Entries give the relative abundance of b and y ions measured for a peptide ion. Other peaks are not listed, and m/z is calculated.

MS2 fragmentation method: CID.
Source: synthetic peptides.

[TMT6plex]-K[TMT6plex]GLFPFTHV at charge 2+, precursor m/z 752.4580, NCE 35
1249.771 ... 348 [b7+]
1148.723 ... 202 [b6+]
1001.655 ... 22 [b5+]
917.488 ... 67 [y8+]
904.602 ... 865 [b4+]
860.466 ... 45 [y7+]
757.534 ... 135 [b3+]
693.919 ... 1000 [b8++]
644.450 ... 101 [b2+]
625.389 ... 820 [b7++]
600.314 ... 405 [y5+]
587.428 ... 146 [b1+]
574.865 ... 303 [b6++]
503.261 ... 34 [y4+]
501.331 ... 90 [b5++]
452.805 ... 135 [b4++]
356.193 ... 67 [y3+]
255.145 ... 112 [y2+]

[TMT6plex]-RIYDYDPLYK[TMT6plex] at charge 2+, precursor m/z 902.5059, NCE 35
1428.736 ... 30 [b9+]
1418.740 ... 20 [y9+]
1265.673 ... 10 [b8+]
1142.593 ... 10 [y7+]
1055.536 ... 890 [b6+]
1027.566 ... 270 [y6+]
940.509 ... 20 [b5+]
864.503 ... 20 [y5+]
777.446 ... 450 [b4+]
749.476 ... 1000 [y4+]
662.419 ... 20 [b3+]
539.339 ... 60 [y2+]
386.271 ... 20 [b1+]
376.276 ... 60 [y1+]

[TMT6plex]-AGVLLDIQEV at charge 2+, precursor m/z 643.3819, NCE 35
1039.635 ... 682 [b8+]
911.576 ... 1000 [b7+]
829.467 ... 91 [y7+]
798.492 ... 318 [b6+]
716.383 ... 91 [y6+]
683.465 ... 546 [b5+]
603.298 ... 409 [y5+]
570.381 ... 318 [b4+]
488.271 ... 136 [y4+]
457.297 ... 318 [b3+]
375.187 ... 273 [y3+]
358.229 ... 91 [b2+]
301.207 ... 45 [b1+]
247.129 ... 182 [y2+]

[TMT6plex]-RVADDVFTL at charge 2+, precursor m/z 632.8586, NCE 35
1133.615 ... 20 [b8+]
1032.568 ... 200 [b7+]
885.499 ... 170 [b6+]
786.431 ... 140 [b5+]
671.404 ... 120 [b4+]
594.313 ... 10 [y5+]
567.311 ... 500 [b8++]
556.377 ... 20 [b3+]
516.787 ... 560 [b7++]
443.253 ... 170 [b6++]
393.719 ... 1000 [b5++]
386.271 ... 20 [b1+]
380.218 ... 20 [y3+]
336.206 ... 300 [b4++]
233.150 ... 70 [y2+]

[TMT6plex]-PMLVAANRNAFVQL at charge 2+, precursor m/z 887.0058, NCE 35
1513.851 ... 60 [b12+]
1446.789 ... 20 [y13+]
1414.783 ... 50 [b11+]
1315.748 ... 50 [y12+]
1267.714 ... 30 [b10+]
1202.664 ... 130 [y11+]
1196.677 ... 10 [b9+]
1103.596 ... 150 [y10+]
1082.634 ... 30 [b8+]
1032.558 ... 70 [y9+]
961.521 ... 40 [y8+]
926.533 ... 30 [b7+]
847.478 ... 30 [y7+]
821.458 ... 1000 [b13++]
812.490 ... 130 [b6+]
757.429 ... 290 [b12++]
741.453 ... 100 [b5+]
707.895 ... 230 [b11++]
670.416 ... 170 [b4+]
658.378 ... 20 [y12++]
634.361 ... 70 [b10++]
601.836 ... 10 [y11++]
598.842 ... 50 [b9++]
571.348 ... 140 [b3+]
541.821 ... 30 [b8++]
458.263 ... 80 [b2+]

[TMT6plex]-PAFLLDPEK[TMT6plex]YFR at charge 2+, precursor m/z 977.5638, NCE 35
1780.009 ... 20 [b11+]
1556.867 ... 30 [y10+]
1409.799 ... 40 [y9+]
1296.715 ... 50 [y8+]
1183.631 ... 70 [y7+]
1112.619 ... 40 [b8+]
1068.604 ... 1000 [y6+]
890.508 ... 20 [b11++]
886.524 ... 900 [b6+]
842.509 ... 130 [y4+]
816.974 ... 10 [b10++]
771.497 ... 70 [b5+]
658.413 ... 80 [b4+]
545.328 ... 80 [b3+]
534.806 ... 40 [y6++]
398.260 ... 40 [b2+]

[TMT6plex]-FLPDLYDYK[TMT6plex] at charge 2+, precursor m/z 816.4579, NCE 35
1256.640 ... 247 [b8+]
1255.677 ... 65 [y8+]
1142.593 ... 441 [y7+]
1093.577 ... 344 [b7+]
1045.540 ... 32 [y6+]
978.550 ... 32 [b6+]
930.513 ... 333 [y5+]
702.402 ... 516 [b4+]
654.366 ... 183 [y3+]
587.375 ... 43 [b3+]
571.800 ... 97 [y7++]
539.339 ... 1000 [y2+]
523.274 ... 21 [y6++]
490.323 ... 570 [b2+]
377.239 ... 538 [b1+]
376.276 ... 570 [y1+]

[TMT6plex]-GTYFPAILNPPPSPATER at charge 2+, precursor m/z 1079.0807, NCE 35
1983.042 ... 40 [b17+]
1870.970 ... 10 [y17+]
1769.922 ... 30 [y16+]
1606.859 ... 110 [y15+]
1584.862 ... 10 [b13+]
1459.790 ... 530 [y14+]
1362.738 ... 30 [y13+]
1303.725 ... 40 [b10+]
1291.700 ... 50 [y12+]
1206.672 ... 660 [b9+]
1178.616 ... 260 [y11+]
1092.629 ... 160 [b8+]
979.545 ... 260 [b7+]
951.489 ... 1000 [y9+]
935.989 ... 20 [y17++]
885.465 ... 20 [y16++]
866.461 ... 130 [b6+]
854.437 ... 130 [y8+]
803.933 ... 30 [y15++]
795.424 ... 50 [b5+]
757.384 ... 60 [y7+]
698.371 ... 410 [b4+]
660.331 ... 20 [y6+]
573.299 ... 70 [y5+]
551.303 ... 180 [b3+]
533.270 ... 20 [y10++]
388.239 ... 50 [b2+]

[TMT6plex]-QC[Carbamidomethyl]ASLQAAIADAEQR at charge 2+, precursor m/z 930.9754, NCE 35
1686.832 ... 130 [b14+]
1558.773 ... 260 [b13+]
1503.722 ... 330 [y14+]
1429.731 ... 90 [b12+]
1358.694 ... 950 [b11+]
1343.691 ... 170 [y13+]
1272.654 ... 300 [y12+]
1243.667 ... 180 [b10+]
1185.622 ... 150 [y11+]
1172.630 ... 450 [b9+]
1072.538 ... 240 [y10+]
1059.545 ... 550 [b8+]
988.508 ... 330 [b7+]
944.480 ... 260 [y9+]
917.471 ... 270 [b6+]
873.442 ... 240 [y8+]
802.405 ... 220 [y7+]
789.413 ... 280 [b5+]
689.321 ... 280 [y6+]
676.329 ... 250 [b4+]
672.349 ... 50 [y13++]
618.284 ... 120 [y5+]
589.297 ... 180 [b3+]
518.259 ... 170 [b2+]
503.257 ... 1000 [y4+]
472.743 ... 10 [y9++]
432.220 ... 40 [y3+]
358.229 ... 170 [b1+]
303.178 ... 250 [y2+]

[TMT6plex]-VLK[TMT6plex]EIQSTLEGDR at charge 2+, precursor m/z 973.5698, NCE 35
1772.021 ... 970 [b12+]
1656.994 ... 30 [b11+]
1617.901 ... 350 [y12+]
1599.972 ... 520 [b10+]
1504.817 ... 220 [y11+]
1470.930 ... 120 [b9+]
1357.846 ... 110 [b8+]
1256.798 ... 120 [b7+]
1169.766 ... 400 [b6+]
1147.559 ... 410 [y10+]
1041.707 ... 350 [b5+]
1018.516 ... 630 [y9+]
928.623 ... 810 [b4+]
905.432 ... 290 [y8+]
886.514 ... 1000 [b12++]
829.000 ... 160 [b11++]
809.454 ... 680 [y12++]
800.490 ... 600 [b10++]
799.581 ... 450 [b3+]
777.374 ... 340 [y7+]
752.912 ... 150 [y11++]
735.968 ... 200 [b9++]
690.342 ... 150 [y6+]
679.426 ... 260 [b8++]
628.903 ... 100 [b7++]
589.294 ... 100 [y5+]
585.387 ... 230 [b6++]
476.210 ... 60 [y4+]
442.323 ... 150 [b2+]
347.167 ... 270 [y3+]
345.674 ... 10 [y6++]
329.239 ... 180 [b1+]